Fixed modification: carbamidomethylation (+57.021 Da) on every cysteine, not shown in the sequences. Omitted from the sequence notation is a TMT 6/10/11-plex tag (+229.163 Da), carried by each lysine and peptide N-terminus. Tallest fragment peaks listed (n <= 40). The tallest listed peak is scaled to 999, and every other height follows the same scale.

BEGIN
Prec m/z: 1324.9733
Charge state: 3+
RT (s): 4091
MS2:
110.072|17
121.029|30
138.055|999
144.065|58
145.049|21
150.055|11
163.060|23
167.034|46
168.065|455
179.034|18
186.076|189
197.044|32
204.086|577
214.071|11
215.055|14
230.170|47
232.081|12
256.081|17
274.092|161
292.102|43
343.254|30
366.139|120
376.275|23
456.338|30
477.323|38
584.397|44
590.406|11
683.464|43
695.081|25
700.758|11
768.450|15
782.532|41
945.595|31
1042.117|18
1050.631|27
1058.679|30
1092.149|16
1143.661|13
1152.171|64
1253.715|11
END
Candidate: LLQVVYLHSNN[Glycan:HexNAc3Hex6NeuAc1]ITK - 0.90
PTMs: an N-glycan of composition HexNAc3Hex6NeuAc1 on N11
Chemical formula: C162[13C]8H280N26[15N]2O78
Mass error: -0.8 ppm
Bonds covered: 10 of 13
Source protein: Biglycan (BGN, P21810)
Species: Homo sapiens
Neutral mass: 3971.898 Da
Assignments: y1 at 376.275; y2 at 477.323; y3 at 590.406; b1 at 343.254; b2 at 456.338; b3 at 584.397; b4 at 683.464; b5 at 782.532; b6 at 945.595; b7 at 1058.679; oxonium HexNAc fragment at 138.055; oxonium HexNAc fragment at 144.065; oxonium HexNAc-2H2O at 168.065; oxonium HexNAc-H2O at 186.076; oxonium HexNAc at 204.086; oxonium NeuAc-H2O at 274.092; oxonium NeuAc at 292.102; oxonium HexHexNAc at 366.139; Y0³⁺ at 700.758; Y1³⁺ at 768.450; Y0²⁺ at 1050.631; Y1²⁺ at 1152.171; Y2²⁺ at 1253.715; H immonium at 110.072; tag ion at 230.170

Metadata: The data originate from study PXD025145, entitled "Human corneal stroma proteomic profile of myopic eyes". The sample comes from Homo sapiens. The peptides come from proteins digested with trypsin. Instrument used: Q Exactive. Fragmentation used: HCD.